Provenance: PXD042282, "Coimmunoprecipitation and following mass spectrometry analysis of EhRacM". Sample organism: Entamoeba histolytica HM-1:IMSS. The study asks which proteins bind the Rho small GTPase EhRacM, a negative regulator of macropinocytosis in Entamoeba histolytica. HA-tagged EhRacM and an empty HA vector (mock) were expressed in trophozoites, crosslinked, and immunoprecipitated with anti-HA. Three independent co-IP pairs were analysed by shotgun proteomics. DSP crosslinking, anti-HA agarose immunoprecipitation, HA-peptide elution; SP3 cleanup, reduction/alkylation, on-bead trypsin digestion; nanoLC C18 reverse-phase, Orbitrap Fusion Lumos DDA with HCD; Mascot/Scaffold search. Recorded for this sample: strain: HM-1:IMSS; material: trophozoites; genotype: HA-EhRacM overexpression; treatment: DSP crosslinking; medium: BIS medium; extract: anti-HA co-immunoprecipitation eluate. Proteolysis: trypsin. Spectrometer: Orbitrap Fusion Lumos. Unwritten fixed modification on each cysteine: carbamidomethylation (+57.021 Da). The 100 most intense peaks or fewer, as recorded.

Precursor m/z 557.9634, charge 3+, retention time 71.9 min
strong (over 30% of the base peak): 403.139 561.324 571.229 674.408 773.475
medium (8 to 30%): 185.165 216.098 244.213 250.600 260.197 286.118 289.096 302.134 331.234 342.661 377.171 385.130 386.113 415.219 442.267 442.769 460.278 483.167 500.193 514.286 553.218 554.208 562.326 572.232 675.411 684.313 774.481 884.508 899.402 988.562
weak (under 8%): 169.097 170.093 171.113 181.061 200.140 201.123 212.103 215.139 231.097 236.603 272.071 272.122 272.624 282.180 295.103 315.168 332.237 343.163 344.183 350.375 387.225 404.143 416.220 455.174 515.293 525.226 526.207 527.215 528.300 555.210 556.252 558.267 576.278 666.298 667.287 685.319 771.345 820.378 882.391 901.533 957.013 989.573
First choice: QCNPALSQVITEAIK, 99%
Mods: only the fixed ones
Chemical formula: C71H122N20O24S
Intensity explained: 78%
Protein match: Alpha-1,4 glucan phosphorylase (EHI_138380, C4M3I0)
Protein positions: 520-534
Taxon: Entamoeba histolytica
Observed mass: 1670.868 Da
Residues the ladder does not order: Q1-C2, I14-K15
Labelled peaks:
mz,ion
674.408,y6
571.229,b5
403.139,b3
773.475,y7
561.324,y5
216.098,internal SQ
415.219,internal ITEA
675.411,y6 isotope
386.113,b3-NH3
302.134,internal TEA
684.313,b6
774.481,y7 isotope
988.562,y9
289.096,b2
483.167,b4-NH3
553.218,b5-H2O
331.234,y3
562.326,y5 isotope
385.130,b3-H2O
884.508,y8-NH3
554.208,b5-NH3
500.193,b4
572.232,b5 isotope
442.267,y4-H2O
899.402,b8
460.278,y4
260.197,y2
231.097,internal TE
989.573,y9 isotope
685.319,b6 isotope
215.139,internal IT
901.533,y8
667.287,b6-NH3
404.143,b3 isotope
315.168,internal SQV
344.183,internal ITE
555.210,b5-NH3 isotope
272.071,b2-NH3
201.123,internal LS
282.180,internal PAL
212.103,internal NP
771.345,b7
169.097,internal PA
416.220,internal ITEA isotope
666.298,b6-H2O
332.237,y3 isotope